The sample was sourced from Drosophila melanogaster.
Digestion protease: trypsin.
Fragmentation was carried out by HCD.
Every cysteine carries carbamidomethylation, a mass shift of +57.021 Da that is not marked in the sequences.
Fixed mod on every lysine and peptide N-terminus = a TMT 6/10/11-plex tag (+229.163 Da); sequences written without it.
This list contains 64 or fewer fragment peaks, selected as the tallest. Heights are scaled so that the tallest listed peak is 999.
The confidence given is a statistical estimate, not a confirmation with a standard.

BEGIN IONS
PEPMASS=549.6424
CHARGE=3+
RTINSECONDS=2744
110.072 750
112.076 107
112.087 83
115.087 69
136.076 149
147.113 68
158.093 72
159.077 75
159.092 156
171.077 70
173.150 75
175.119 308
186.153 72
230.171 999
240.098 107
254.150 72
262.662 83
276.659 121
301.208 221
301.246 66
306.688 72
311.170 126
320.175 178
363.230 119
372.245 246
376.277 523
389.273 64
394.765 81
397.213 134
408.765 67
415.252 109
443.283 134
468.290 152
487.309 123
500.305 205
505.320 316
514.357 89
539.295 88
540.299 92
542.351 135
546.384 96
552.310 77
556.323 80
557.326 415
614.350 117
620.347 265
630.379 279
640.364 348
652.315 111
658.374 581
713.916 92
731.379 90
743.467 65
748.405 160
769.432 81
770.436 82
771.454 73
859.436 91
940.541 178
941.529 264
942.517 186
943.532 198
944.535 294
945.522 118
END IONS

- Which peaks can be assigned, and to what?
  376.28: y(1) +K
505.32: y(2) +E
620.35: y(3) +D
748.41: y(4) +Q
301.21: b(1) +A
372.25: b(2) +A
500.31: b(3) +Q
557.33: b(4) +G
658.37: b(5) +T
771.45: b(6) +I
487.31: y(2)-H2O
731.38: y(4)-NH3
859.44: y(5)-NH3
540.30: b(4)-NH3
640.36: b(5)-H2O
630.38: a(5)
743.47: a(6)
230.17: intact tag

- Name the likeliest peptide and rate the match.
  AAQGTIQQDEK
Certainty: 99%

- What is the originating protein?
  LD32453p (Q4QQB8), residues 330 to 340 (other genes whose proteins hold it: 1).

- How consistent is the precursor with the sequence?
  The m/z calculates to 549.6420, so the error is +0.8 ppm.

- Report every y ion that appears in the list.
  y1, y2, y3 and y4.

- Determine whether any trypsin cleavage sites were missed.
  Zero missed sites.